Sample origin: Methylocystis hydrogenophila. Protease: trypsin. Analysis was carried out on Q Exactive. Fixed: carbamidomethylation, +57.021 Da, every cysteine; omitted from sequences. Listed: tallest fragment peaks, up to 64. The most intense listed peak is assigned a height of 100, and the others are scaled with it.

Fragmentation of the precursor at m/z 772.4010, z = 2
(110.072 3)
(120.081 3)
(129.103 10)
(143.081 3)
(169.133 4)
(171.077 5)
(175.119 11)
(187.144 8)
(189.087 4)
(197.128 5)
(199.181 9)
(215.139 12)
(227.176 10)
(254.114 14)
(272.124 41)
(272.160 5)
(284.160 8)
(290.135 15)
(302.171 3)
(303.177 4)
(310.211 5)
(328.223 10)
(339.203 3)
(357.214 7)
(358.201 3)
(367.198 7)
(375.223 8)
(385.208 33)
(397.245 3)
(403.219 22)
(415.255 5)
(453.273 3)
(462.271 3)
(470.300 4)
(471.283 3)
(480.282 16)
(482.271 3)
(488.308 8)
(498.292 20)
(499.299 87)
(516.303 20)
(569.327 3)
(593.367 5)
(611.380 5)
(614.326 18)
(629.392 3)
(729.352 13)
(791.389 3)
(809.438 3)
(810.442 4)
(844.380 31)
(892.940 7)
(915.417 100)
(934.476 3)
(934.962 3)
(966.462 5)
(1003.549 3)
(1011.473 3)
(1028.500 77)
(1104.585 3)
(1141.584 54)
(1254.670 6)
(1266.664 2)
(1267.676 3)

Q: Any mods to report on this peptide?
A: None to report.

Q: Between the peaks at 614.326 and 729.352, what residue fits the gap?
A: The distance between the peaks is 115.026, which fits the residue mass of aspartate (D), 115.027.

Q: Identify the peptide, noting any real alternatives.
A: TSTILIADDDPVQR
Match confidence: confident, 99%

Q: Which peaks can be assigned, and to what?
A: internal-PV-CO 169.133 | b2-H2O 171.077 | y1 175.119 | internal-TI-CO 187.144 | b2 189.087 | internal-PV 197.128 | internal-IL-CO 199.181 | internal-TI 215.139 | internal-IL 227.176 | b3-H2O 272.124 | internal-STI-H2O 284.160 | b3 290.135 | internal-STI 302.171 | y2 303.177 | internal-TIL-H2O 310.211 | internal-TIL 328.223 | a4 375.223 | b4-H2O 385.208 | b4 403.219 | internal-STIL 415.255 | y4-NH3 482.271 | a5 488.308 | b5-H2O 498.292 | y4 499.299 | b5 516.303 | b6-H2O 611.380 | y5 614.326 | b6 629.392 | y6 729.352 | y7 844.380 | y8 915.417 | y9-NH3 1011.473 | y9 1028.500 | y10 1141.584 | y11 1254.670
Another precursor seems to contribute: TGIIM[Oxidation]GSGGPSTHTLVESADITR, 3+, precursor 772.72. Ions: b3 272.160 | y7 791.389 | y9 1003.549 | y10 1104.585